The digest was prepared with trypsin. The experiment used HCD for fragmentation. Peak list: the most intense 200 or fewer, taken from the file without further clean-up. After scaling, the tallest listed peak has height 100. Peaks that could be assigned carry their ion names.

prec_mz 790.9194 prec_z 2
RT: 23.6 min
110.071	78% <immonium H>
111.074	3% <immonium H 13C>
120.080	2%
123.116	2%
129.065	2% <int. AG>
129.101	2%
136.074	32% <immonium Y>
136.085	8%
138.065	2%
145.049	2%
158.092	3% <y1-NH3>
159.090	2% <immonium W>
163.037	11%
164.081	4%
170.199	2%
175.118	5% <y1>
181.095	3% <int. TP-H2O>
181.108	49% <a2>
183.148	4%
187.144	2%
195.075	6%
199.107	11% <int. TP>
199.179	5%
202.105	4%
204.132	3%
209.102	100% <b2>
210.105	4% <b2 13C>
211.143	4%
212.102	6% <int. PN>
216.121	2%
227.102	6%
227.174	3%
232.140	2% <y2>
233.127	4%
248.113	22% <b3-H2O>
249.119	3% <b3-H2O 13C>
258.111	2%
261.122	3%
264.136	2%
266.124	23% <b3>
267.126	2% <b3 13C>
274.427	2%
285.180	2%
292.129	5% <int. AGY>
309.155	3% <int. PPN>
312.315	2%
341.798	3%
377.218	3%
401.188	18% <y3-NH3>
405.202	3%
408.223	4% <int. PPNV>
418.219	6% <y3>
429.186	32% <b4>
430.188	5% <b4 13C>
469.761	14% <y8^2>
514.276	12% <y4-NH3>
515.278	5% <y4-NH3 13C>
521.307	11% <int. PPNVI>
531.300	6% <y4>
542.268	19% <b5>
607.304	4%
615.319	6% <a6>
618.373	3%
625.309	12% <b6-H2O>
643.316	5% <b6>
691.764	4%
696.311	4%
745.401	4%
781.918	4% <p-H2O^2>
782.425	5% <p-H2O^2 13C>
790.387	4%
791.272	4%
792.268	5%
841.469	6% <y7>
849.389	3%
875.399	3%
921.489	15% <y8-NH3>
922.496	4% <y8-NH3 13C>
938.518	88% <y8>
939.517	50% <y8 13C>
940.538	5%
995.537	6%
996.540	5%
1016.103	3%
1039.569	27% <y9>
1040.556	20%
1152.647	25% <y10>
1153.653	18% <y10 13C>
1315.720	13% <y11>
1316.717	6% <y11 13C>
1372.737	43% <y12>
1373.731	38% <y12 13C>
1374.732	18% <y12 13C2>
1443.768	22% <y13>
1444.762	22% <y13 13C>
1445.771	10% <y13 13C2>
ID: HAGYLTPPNVIWGR - high
PTMs: none
Elemental formula: C74H109N21O18
Precursor mass error: -1.1 ppm
Explained intensity: 84%
Backbone bonds with an ion: 11 of 13
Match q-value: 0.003